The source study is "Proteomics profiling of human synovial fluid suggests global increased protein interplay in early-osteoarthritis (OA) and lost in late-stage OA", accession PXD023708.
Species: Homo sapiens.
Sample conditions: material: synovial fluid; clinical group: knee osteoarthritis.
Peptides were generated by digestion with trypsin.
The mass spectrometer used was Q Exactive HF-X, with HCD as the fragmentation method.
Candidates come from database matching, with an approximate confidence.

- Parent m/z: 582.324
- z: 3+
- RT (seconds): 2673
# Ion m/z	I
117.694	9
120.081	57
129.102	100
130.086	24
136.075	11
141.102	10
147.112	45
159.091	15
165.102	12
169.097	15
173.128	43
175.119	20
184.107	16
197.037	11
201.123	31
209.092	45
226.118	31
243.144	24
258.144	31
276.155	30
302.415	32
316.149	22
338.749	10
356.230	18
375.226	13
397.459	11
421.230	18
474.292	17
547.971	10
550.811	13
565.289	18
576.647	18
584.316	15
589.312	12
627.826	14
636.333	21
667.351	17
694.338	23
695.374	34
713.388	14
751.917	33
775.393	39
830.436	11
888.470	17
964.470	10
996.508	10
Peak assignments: 147.112 (y1), 276.155 (y2), 375.226 (y3), 474.292 (y4), 589.312 (y5), 775.393 (y6), 888.470 (y7), 695.374 (y11 2+), 751.917 (y12 2+), 243.144 (b2), 356.230 (b3), 636.333 (b10 2+), 129.102 (y1-H2O), 130.086 (y1-NH3), 258.144 (y2-H2O), 226.118 (b2-NH3), 627.826 (b10-NH3 2+), 576.647 (precursor-NH3 3+), 159.091 (W immonium)
Top hit: NKLTQSK[Carbamidomethyl]IWDVVEK - 70%
Neutral mass: 1743.950 Da